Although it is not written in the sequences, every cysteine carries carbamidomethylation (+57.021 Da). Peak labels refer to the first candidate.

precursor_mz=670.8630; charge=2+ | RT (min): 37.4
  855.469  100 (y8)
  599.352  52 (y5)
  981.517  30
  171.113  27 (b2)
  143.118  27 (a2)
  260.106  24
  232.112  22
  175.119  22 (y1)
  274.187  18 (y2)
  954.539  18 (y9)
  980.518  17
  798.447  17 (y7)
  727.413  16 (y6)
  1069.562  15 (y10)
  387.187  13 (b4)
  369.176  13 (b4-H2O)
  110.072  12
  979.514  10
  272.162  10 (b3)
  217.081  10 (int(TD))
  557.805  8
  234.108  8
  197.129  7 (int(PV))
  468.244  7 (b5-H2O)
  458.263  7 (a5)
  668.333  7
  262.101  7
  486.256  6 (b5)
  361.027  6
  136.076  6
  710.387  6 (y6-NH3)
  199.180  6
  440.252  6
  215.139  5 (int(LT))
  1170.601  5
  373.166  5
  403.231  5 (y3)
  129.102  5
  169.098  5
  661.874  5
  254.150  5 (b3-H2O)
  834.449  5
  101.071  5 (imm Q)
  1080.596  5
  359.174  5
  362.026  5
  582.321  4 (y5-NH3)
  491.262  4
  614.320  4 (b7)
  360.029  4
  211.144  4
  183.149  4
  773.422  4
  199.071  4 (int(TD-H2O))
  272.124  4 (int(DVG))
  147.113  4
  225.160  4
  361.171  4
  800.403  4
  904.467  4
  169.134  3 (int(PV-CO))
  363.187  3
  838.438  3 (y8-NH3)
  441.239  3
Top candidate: GLTDVGAQPVEVR (confident, 99%)
Chemical formula: C57H97N17O20 | Share of listed intensity explained: 63% | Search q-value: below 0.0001 | Protein match: Pyridoxal 5'-phosphate synthase subunit PdxT (pdxT, Q0RNV0) | Species: Frankia alni | Stretches of unproven order: G1-L2, P9-V10

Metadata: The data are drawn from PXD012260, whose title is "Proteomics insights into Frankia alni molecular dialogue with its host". Sampled organism(s): Frankia alni ACN14a. Conditions of this sample: strain: ACN14a. Protease: trypsin. The instrument used was Q Exactive.